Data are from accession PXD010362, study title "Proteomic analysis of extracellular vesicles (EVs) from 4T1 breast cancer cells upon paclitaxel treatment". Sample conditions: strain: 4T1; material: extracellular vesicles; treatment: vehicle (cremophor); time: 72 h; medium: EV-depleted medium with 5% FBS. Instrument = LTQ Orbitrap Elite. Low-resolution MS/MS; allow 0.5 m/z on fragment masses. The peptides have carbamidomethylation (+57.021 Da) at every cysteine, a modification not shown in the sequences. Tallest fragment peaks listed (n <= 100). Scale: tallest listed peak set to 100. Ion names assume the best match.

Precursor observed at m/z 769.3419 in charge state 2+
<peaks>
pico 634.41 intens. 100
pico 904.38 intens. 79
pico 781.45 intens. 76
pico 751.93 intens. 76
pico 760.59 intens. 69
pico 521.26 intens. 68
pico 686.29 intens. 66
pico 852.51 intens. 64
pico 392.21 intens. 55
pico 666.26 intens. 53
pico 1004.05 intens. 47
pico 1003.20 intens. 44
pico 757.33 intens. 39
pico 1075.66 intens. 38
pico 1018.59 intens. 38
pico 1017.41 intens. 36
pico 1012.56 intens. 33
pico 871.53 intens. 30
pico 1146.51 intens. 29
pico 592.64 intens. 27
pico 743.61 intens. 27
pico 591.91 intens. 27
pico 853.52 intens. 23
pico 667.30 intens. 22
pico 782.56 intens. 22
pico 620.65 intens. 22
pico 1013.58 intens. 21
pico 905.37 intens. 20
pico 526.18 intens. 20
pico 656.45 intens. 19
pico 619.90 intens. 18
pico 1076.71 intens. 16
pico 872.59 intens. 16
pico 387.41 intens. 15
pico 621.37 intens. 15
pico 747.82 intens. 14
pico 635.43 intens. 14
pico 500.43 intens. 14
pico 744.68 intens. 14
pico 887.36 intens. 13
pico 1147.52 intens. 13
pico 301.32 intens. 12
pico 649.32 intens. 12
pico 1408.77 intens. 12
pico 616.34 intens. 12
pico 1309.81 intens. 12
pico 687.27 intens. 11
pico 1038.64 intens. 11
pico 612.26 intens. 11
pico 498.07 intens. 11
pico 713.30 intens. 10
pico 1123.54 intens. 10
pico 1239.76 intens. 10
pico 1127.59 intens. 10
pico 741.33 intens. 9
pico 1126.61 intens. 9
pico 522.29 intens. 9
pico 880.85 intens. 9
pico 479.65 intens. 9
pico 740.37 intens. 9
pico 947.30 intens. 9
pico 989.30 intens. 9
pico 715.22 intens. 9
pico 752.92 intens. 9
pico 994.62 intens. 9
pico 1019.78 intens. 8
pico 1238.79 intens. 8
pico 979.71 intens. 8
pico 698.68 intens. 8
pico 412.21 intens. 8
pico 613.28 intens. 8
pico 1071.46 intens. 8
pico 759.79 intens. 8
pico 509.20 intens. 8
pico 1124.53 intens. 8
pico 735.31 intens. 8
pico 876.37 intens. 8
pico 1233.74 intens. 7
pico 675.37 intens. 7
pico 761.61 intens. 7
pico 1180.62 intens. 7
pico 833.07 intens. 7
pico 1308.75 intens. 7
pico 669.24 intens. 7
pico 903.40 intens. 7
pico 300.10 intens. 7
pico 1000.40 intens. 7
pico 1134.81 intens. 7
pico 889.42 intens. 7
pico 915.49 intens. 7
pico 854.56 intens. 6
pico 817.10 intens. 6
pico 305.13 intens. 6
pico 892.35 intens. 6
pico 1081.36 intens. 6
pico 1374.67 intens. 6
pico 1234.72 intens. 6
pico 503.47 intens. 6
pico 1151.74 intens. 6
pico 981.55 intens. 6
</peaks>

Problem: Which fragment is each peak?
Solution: 305.13 is y3, 392.21 is y4, 521.26 is y5, 634.41 is y6, 781.45 is y7, 852.51 is y8, 1012.56 is y9, 1126.61 is y10, 412.21 is b3, 526.18 is b4, 686.29 is b5, 757.33 is b6, 904.38 is b7, 1017.41 is b8, 1146.51 is b9, 1233.74 is b10, 616.34 is y6-H2O, 509.20 is b4-NH3, 669.24 is b5-NH3, 740.37 is b6-NH3, 887.36 is b7-NH3, 1000.40 is b8-NH3, 1374.67 is b12-NH3, 876.37 is a7, 760.59 is precursor-H2O(2+), 522.29 is y5 13C, 635.43 is y6 13C, 687.27 is b5 13C, 782.56 is y7 13C, 853.52 is y8 13C, 905.37 is b7 13C, 1013.58 is y9 13C, 1147.52 is b9 13C, 1234.72 is b10 13C

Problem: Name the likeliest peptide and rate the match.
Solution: (-nh3)-QWNNCAFLESSAK, 99%

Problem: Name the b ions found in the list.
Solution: b3, b4, b5, b6, b7, b8, b9 and b10.

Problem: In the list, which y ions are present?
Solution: y3, y4, y5, y6, y7, y8, y9 and y10.